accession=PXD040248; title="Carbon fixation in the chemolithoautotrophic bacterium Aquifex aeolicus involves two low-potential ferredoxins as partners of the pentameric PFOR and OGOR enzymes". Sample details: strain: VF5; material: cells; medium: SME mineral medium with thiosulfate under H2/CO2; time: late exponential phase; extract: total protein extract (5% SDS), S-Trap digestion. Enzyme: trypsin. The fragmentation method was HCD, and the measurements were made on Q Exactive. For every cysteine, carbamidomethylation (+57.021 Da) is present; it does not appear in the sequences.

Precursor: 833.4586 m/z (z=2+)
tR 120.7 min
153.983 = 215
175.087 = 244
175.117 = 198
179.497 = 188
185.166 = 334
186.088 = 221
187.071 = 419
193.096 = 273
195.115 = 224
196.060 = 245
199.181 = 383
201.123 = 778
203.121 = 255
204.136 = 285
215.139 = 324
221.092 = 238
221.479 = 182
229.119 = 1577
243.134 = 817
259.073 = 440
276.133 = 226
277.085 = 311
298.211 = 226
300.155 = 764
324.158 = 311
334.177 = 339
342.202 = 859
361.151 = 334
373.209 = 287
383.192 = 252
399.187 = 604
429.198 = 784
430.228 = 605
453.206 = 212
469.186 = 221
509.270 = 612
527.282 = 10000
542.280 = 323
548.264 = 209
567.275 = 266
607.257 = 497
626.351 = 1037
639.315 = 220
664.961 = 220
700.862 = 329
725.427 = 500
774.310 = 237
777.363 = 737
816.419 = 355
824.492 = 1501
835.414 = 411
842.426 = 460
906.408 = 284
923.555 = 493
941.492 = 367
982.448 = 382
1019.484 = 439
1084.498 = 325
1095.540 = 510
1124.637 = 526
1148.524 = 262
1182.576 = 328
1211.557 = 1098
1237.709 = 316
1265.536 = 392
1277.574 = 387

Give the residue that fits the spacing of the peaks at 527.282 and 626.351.
Gap: 99.069 | Match: valine (V) | Residue mass: 99.068

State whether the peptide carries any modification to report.
The answer is no.

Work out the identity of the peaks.
m/z 187.071: b2
m/z 195.115: int. PP
m/z 201.123: int. LS
m/z 204.136: y2
m/z 215.139: int. EI-28
m/z 243.134: int. EI
m/z 298.211: int. VVV
m/z 300.155: b3
m/z 324.158: int. PPE
m/z 429.198: b4
m/z 430.228: y4
m/z 509.270: y5-18
m/z 527.282: y5
m/z 542.280: b5
m/z 626.351: y6
m/z 725.427: y7
m/z 824.492: y8
m/z 842.426: b8
m/z 923.555: y9
m/z 941.492: b9
m/z 1124.637: y11
m/z 1237.709: y12

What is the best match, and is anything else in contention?
1) GEIELSNVVVVPPEGK	confident

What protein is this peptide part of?
ABC transporter (HlyB subfamily) (abcT5, O67184), residues 330 to 345.

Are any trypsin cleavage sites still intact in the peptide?
None were missed.

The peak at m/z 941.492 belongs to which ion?
m/z 941.492 = b9; the first 9 residues (GEIELSNVV), charge 1+.